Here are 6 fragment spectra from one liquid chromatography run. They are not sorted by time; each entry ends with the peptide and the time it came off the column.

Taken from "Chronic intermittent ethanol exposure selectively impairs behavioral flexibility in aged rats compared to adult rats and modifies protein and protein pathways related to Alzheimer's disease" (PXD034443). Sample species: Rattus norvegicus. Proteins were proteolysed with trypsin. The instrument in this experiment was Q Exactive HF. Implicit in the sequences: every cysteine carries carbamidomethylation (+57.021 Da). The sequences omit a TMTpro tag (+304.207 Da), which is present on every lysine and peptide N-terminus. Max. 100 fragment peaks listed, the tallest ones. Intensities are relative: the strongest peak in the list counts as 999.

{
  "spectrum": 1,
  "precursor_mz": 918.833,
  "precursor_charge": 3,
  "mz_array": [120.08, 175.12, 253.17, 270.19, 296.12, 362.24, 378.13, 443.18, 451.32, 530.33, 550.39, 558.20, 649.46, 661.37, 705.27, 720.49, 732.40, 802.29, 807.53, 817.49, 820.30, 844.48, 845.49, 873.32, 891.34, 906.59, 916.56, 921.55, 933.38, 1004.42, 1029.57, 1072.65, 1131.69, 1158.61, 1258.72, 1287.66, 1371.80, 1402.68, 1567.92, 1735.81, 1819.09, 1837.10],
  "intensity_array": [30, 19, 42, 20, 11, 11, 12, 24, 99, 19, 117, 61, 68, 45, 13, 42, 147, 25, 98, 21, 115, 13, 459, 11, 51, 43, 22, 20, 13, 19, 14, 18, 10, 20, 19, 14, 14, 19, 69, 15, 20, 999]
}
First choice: GPAMALPSEEDFDALVSAVVK
Estimated probability: 99%
Competing matches: nothing close
Fragment ions: 120.08 is imm F; 362.24 is b(1); 378.13 is DFD internal; 443.18 is PSEE internal; 451.32 is y(1); 530.33 is b(3); 550.39 is y(2); 558.20 is PSEED internal; 649.46 is y(3); 661.37 is b(4); 705.27 is PSEEDF internal; 720.49 is y(4); 732.40 is b(5); 807.53 is y(5); 817.49 is a(6); 845.49 is b(6); 906.59 is y(6); 1029.57 is b(8); 1158.61 is b(9); 1287.66 is b(10); 1402.68 is b(11); 1735.81 is b(14)
Eluted at 104.0 min

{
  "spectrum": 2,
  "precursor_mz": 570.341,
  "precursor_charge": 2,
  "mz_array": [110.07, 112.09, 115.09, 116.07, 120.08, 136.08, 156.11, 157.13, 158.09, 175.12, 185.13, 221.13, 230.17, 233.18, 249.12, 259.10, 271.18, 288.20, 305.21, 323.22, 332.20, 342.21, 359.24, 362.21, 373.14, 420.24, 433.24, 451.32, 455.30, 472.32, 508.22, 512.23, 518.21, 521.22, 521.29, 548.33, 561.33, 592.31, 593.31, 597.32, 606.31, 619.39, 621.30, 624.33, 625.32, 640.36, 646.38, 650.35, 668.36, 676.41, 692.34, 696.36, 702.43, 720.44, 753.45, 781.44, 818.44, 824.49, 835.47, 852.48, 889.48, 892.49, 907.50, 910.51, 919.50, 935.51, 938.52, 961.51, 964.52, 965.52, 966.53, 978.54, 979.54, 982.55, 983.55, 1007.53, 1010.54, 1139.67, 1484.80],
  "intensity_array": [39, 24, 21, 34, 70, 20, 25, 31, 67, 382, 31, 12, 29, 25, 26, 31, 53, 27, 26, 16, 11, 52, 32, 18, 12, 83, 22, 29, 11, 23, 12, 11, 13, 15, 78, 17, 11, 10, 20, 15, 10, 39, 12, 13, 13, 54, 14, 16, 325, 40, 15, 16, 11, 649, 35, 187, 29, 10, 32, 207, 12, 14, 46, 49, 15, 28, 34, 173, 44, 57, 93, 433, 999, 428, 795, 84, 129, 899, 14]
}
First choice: DTFIALR
Estimated probability: 99%
Competing matches: nothing close
Fragment ions: 112.09 is imm R-NH3; 120.08 is imm F; 158.09 is y(1)-NH3; 175.12 is y(1); 271.18 is y(2)-NH3; 288.20 is y(2); 305.21 is tag ion; 332.20 is FIA internal; 342.21 is y(3)-NH3; 359.24 is y(3); 362.21 is TFI internal; 420.24 is b(1); 433.24 is TFIA internal; 455.30 is y(4)-NH3; 472.32 is y(4); 521.29 is b(2); 561.33 is precursor-H2O++; 619.39 is y(5); 640.36 is a(3); 650.35 is b(3)-H2O; 668.36 is b(3); 702.43 is y(6)-H2O; 720.44 is y(6); 753.45 is a(4); 781.44 is b(4); 824.49 is a(5); 852.48 is b(5); 1139.67 is precursor
Eluted at 62.5 min

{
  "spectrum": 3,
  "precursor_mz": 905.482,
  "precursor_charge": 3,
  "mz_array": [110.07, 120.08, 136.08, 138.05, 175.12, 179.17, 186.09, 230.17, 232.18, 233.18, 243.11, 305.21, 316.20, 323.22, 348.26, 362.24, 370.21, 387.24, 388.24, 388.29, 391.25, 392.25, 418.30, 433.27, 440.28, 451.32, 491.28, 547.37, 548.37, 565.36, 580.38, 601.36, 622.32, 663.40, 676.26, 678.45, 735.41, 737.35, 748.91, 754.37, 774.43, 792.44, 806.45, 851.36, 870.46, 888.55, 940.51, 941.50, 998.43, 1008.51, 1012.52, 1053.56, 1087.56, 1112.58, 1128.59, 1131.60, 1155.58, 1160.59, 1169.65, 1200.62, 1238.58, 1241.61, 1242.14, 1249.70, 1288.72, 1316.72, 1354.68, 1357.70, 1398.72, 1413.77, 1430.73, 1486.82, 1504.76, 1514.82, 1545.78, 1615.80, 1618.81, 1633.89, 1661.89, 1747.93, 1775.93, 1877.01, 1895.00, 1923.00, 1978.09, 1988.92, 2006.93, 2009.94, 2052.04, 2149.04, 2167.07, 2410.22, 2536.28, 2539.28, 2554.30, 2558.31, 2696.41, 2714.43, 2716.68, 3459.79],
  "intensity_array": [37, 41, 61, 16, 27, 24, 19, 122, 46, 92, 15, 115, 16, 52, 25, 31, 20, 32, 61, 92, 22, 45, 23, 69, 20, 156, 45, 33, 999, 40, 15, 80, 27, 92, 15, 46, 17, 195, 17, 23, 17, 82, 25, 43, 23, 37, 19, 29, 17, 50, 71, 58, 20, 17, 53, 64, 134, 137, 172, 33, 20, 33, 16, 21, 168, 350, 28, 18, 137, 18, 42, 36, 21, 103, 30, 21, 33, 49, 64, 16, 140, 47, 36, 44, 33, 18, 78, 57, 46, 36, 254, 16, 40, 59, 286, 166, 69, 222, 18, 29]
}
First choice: GEMDKFPTFNFEDPK
Estimated probability: 99%
Competing matches: nothing close
Fragment ions: 120.08 is imm F; 305.21 is tag ion; 362.24 is b(1); 451.32 is y(1); 491.28 is b(2); 548.37 is y(2); 580.38 is KF internal; 622.32 is b(3); 663.40 is y(3); 737.35 is b(4); 748.91 is b(8)-H2O++; 774.43 is y(4)-H2O; 792.44 is y(4); 1053.56 is y(6); 1112.58 is y(13)++; 1169.65 is b(5); 1200.62 is y(7); 1288.72 is a(6); 1316.72 is b(6); 1398.72 is y(9); 1413.77 is b(7); 1486.82 is a(8); 1514.82 is b(8); 1545.78 is y(10); 1633.89 is a(9); 1661.89 is b(9); 1747.93 is a(10); 1775.93 is b(10); 1895.00 is a(11); 1923.00 is b(11); 1978.09 is y(11); 2052.04 is b(12); 2149.04 is b(13)-H2O; 2167.07 is b(13); 2714.43 is precursor
Eluted at 79.2 min

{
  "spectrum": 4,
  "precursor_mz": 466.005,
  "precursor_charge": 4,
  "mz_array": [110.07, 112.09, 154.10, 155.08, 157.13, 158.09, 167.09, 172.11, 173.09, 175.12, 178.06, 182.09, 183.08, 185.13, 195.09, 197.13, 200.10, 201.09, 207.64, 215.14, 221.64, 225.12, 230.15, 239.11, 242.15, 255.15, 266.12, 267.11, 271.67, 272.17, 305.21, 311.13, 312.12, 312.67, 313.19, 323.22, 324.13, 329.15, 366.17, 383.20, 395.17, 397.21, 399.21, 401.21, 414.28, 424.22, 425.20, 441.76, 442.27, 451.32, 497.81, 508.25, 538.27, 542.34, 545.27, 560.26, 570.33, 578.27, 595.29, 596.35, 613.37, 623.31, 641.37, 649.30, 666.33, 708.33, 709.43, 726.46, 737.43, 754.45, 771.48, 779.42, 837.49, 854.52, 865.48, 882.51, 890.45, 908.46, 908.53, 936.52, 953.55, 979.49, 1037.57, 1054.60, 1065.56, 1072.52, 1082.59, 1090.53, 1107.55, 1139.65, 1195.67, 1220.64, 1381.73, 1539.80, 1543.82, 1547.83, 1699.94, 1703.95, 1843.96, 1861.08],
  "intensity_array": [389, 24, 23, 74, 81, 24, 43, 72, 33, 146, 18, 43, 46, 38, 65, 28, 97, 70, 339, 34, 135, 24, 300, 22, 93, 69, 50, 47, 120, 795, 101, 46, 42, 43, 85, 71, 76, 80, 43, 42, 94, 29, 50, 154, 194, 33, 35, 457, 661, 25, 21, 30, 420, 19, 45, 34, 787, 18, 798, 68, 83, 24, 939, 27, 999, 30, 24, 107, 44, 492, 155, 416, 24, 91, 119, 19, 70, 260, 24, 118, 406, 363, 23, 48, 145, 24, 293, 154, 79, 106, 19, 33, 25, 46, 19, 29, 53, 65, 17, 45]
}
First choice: HQALQAEIAGHEPR
Estimated probability: 99%
Competing matches: nothing close
Fragment ions: 110.07 is imm H; 112.09 is imm R-NH3; 157.13 is AL-CO internal; 158.09 is y(1)-NH3; 167.09 is GH-CO internal; 172.11 is QA-CO internal; 173.09 is AE-CO internal; 175.12 is y(1); 183.08 is AE-H2O internal; 185.13 is AL internal; 195.09 is GH internal; 200.10 is QA internal; 201.09 is AE internal; 221.64 is b(1)++; 239.11 is HE-CO internal; 242.15 is LQ internal; 255.15 is y(2)-NH3; 266.12 is AGH internal; 267.11 is HE internal; 272.17 is y(2); 305.21 is tag ion; 311.13 is QAE-H2O internal; 312.67 is b(3)-NH3++; 313.19 is QAL internal; 324.13 is GHE internal; 329.15 is QAE internal; 383.20 is y(3)-H2O; 395.17 is AGHE internal; 401.21 is y(3); 414.28 is a(1); 441.76 is b(5)++; 442.27 is b(1); 538.27 is y(4); 542.34 is a(2); 545.27 is y(10)-H2O++; 570.33 is b(2); 578.27 is y(5)-NH3; 595.29 is y(5); 613.37 is a(3); 641.37 is b(3); 649.30 is y(6)-NH3; 666.33 is y(6); 726.46 is a(4); 737.43 is b(4)-NH3; 754.45 is b(4); 779.42 is y(7); 854.52 is a(5); 865.48 is b(5)-NH3; 882.51 is b(5); 890.45 is y(8)-H2O; 908.46 is y(8); 936.52 is b(6)-NH3; 953.55 is b(6); 979.49 is y(9); 1054.60 is a(7); 1065.56 is b(7)-NH3; 1082.59 is b(7); 1090.53 is y(10)-NH3; 1107.55 is y(10); 1195.67 is b(8); 1220.64 is y(11)
Eluted at 30.1 min

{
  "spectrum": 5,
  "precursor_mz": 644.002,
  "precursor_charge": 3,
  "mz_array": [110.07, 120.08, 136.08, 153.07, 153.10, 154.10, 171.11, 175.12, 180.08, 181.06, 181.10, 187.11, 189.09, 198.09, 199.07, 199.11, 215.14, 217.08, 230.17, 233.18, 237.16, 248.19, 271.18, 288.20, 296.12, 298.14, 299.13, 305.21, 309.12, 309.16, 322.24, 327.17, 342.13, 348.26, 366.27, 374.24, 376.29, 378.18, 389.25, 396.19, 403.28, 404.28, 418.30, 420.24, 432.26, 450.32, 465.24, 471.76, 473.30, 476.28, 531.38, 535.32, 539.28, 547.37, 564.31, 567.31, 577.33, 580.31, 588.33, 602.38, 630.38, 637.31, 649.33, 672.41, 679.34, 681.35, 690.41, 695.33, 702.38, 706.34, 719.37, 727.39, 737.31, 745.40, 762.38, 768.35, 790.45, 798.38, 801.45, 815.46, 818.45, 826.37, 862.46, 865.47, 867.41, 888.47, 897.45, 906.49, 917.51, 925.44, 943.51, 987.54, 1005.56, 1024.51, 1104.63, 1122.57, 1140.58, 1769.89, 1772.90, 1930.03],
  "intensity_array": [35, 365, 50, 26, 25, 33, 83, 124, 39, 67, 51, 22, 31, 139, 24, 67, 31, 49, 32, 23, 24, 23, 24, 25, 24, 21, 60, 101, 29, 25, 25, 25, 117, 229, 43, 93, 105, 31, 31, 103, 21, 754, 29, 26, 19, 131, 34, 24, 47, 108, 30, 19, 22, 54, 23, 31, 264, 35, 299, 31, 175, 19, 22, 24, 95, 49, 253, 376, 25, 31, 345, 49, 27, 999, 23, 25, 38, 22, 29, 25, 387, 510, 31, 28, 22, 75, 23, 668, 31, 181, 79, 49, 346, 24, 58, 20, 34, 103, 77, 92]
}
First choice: CVDM(+15.99)VVSELTSTIR
Estimated probability: 99%
Competing matches: nothing close
Fragment ions: 175.12 is y(1); 271.18 is y(2)-NH3; 288.20 is y(2); 305.21 is tag ion; 389.25 is y(3); 465.24 is b(1); 476.28 is y(4); 564.31 is b(2); 577.33 is y(5); 672.41 is y(6)-H2O; 679.34 is b(3); 690.41 is y(6); 762.38 is b(4)-CH4SO; 798.38 is a(4); 801.45 is y(7)-H2O; 826.37 is b(4); 888.47 is y(8)-H2O; 897.45 is a(5); 906.49 is y(8); 925.44 is b(5); 987.54 is y(9)-H2O; 1005.56 is y(9); 1024.51 is b(6); 1104.63 is y(10)
Eluted at 93.1 min

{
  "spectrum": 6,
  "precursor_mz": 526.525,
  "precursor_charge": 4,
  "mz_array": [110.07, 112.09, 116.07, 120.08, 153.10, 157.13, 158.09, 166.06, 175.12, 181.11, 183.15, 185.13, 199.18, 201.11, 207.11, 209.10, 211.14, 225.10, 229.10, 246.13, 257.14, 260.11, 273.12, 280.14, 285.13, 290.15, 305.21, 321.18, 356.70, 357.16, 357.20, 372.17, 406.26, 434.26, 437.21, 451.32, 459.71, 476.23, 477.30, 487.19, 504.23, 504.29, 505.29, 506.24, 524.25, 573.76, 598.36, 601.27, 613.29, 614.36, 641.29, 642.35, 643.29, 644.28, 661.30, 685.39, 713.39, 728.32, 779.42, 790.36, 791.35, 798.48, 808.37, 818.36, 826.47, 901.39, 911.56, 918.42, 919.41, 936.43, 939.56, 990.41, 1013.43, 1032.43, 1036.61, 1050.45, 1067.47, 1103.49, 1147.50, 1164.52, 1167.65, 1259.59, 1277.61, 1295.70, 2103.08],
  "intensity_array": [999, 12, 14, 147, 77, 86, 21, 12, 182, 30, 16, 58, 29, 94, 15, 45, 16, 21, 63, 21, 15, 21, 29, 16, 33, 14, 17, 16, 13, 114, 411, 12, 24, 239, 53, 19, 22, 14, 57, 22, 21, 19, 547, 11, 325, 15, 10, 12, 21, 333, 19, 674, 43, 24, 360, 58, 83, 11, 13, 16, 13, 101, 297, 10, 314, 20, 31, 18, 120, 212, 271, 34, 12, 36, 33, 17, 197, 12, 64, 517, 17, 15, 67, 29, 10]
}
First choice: EAHAILPMQFHSFDR
Estimated probability: 99%
Competing matches: nothing close
Fragment ions: 110.07 is imm H; 112.09 is imm R-NH3; 120.08 is imm F; 157.13 is AI-CO internal; 158.09 is y(1)-NH3; 175.12 is y(1); 181.11 is AH-CO internal; 183.15 is LP-CO internal; 185.13 is AI internal; 201.11 is PM-CO internal; 209.10 is AH internal; 211.14 is LP internal; 225.10 is HS internal; 229.10 is PM internal; 257.14 is FH-CO internal; 260.11 is MQ internal; 273.12 is y(2)-NH3; 280.14 is AHA internal; 285.13 is FH internal; 290.15 is y(2); 305.21 is tag ion; 357.16 is PMQ internal; 357.20 is b(4)++; 372.17 is FHS internal; 406.26 is a(1); 434.26 is b(1); 437.21 is y(3); 459.71 is y(7)-H2O++; 477.30 is a(2); 487.19 is HSFD internal; 504.23 is PMQF internal; 505.29 is b(2); 506.24 is y(4)-H2O; 524.25 is y(4); 573.76 is y(9)-H2O++; 614.36 is a(3); 641.29 is PMQFH internal; 642.35 is b(3); 643.29 is y(5)-H2O; 644.28 is y(5)-NH3; 661.30 is y(5); 685.39 is a(4); 713.39 is b(4); 728.32 is PMQFHS internal; 790.36 is y(6)-H2O; 791.35 is y(6)-NH3; 798.48 is a(5); 808.37 is y(6); 826.47 is b(5); 911.56 is a(6); 918.42 is y(7)-H2O; 919.41 is y(7)-NH3; 936.43 is y(7); 939.56 is b(6); 1036.61 is b(7); 1050.45 is y(8)-NH3; 1067.47 is y(8); 1147.50 is y(9)-NH3; 1164.52 is y(9); 1167.65 is b(8); 1259.59 is y(10)-H2O; 1277.61 is y(10); 1295.70 is b(9); 2103.08 is precursor
Eluted at 56.6 min